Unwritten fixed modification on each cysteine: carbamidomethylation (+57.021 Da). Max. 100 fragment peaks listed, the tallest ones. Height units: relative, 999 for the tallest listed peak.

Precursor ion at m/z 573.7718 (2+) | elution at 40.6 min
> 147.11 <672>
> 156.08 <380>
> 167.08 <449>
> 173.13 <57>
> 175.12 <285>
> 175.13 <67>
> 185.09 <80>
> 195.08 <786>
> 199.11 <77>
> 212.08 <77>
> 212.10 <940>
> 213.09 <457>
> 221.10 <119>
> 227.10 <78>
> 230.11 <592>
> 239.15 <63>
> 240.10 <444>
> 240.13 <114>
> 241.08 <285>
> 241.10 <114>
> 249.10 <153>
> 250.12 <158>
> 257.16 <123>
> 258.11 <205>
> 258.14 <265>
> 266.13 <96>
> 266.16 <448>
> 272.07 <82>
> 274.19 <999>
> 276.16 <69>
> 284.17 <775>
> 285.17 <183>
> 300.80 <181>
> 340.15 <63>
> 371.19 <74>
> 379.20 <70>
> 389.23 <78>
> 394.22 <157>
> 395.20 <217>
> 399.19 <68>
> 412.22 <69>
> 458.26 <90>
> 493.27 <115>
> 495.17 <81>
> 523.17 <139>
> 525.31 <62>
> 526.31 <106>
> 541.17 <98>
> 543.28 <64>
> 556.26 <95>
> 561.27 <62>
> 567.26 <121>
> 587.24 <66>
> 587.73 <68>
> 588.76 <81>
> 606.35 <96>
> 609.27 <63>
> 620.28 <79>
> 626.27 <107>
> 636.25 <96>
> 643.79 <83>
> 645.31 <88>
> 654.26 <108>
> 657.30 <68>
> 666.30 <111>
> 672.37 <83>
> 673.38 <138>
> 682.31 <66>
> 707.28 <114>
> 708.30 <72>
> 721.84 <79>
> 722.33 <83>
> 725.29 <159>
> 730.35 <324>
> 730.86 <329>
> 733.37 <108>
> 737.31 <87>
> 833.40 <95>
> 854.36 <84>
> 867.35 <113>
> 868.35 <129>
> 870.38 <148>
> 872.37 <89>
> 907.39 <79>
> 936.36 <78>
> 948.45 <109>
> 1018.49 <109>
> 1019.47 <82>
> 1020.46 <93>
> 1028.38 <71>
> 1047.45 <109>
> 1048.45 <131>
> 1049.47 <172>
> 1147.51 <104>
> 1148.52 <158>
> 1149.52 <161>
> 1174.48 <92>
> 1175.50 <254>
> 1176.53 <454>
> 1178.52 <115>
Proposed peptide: ECNHLAFQK
Probability correct: 90%
Modified residues: only the fixed ones | Monoisotopic mass: 1145.5288 Da | Intensity explained: 12% | Bond coverage: 5 of 8 | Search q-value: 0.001 | Precursor neutral mass: 1145.529 Da
Peak assignments:
* 147.11 = y1
* 258.14 = y2-NH3
* 272.07 = b2-H2O
* 493.27 = y4
* 523.17 = b4-H2O
* 541.17 = b4
* 606.35 = y5
* 636.25 = b5-H2O
* 654.26 = b5
* 707.28 = b6-H2O
* 725.29 = b6
* 854.36 = b7-H2O
* 872.37 = b7

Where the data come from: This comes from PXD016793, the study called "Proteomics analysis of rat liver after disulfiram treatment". The sample material stems from Rattus norvegicus. Recorded for this sample: strain: Sprague-Dawley; material: liver; treatment: none (standard diet alone); dose: 0 mg/kg body weight; medium: standard diet; time: 12 weeks. Proteins were digested with trypsin. Acquisition details: instrument Q Exactive, fragmentation HCD.